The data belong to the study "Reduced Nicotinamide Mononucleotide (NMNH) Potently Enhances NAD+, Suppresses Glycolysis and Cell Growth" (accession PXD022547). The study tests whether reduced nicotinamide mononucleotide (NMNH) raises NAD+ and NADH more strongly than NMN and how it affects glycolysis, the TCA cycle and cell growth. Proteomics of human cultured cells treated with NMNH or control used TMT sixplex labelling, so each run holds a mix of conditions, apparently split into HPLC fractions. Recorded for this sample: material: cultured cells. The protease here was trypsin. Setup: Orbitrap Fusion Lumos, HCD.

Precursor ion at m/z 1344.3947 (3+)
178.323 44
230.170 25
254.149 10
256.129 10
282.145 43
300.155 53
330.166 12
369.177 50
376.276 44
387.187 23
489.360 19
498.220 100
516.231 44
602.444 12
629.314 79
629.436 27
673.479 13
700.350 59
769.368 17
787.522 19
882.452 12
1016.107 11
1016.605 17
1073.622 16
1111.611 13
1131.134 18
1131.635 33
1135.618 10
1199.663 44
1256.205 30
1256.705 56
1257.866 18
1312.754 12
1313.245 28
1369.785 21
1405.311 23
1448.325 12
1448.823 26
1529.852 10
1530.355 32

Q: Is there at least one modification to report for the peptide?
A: Yes. Mods: acetylation on the N-terminus, carbamidomethylation on C8, a TMT 6/10/11-plex tag on K26 and a TMT 6/10/11-plex tag on K32.

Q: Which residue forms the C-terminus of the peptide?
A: Lysine, i.e. K.

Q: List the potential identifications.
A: (+42.01)-ASVSELAC(+57.02)IYSALILHDDEVTVTEDK(+229.16)INALIK(+229.16)
Estimated confidence: 0.99
Also possible: none in contention

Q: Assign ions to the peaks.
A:
| m/z | ion |
|---|---|
| 376.276 | y1 |
| 489.360 | y2 |
| 602.444 | y3 |
| 673.479 | y4 |
| 787.522 | y5 |
| 1257.866 | y7 |
| 629.436 | y7(2+) |
| 1016.107 | y14(2+) |
| 1073.622 | y15(2+) |
| 1131.134 | y16(2+) |
| 1199.663 | y17(2+) |
| 1256.205 | y18(2+) |
| 1312.754 | y19(2+) |
| 1448.325 | y22(2+) |
| 1529.852 | y23(2+) |
| 300.155 | b3 |
| 387.187 | b4 |
| 516.231 | b5 |
| 629.314 | b6 |
| 700.350 | b7 |
| 282.145 | b3-18 |
| 369.177 | b4-18 |
| 498.220 | b5-18 |
| 330.166 | int. SEL |
| 230.170 | whole tag |
| 1016.605 | y14(2+) 13C |
| 1131.635 | y16(2+) 13C |
| 1256.705 | y18(2+) 13C |
| 1313.245 | y19(2+) 13C |
| 1448.823 | y22(2+) 13C |
| 1530.355 | y23(2+) 13C |

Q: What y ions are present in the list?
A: y1, y2, y3, y4, y5, y7, y14, y15, y16, y17, y18, y19, y22 and y23.

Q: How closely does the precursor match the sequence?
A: The mass error is +0.8 ppm, as the calculated m/z is 1344.3936.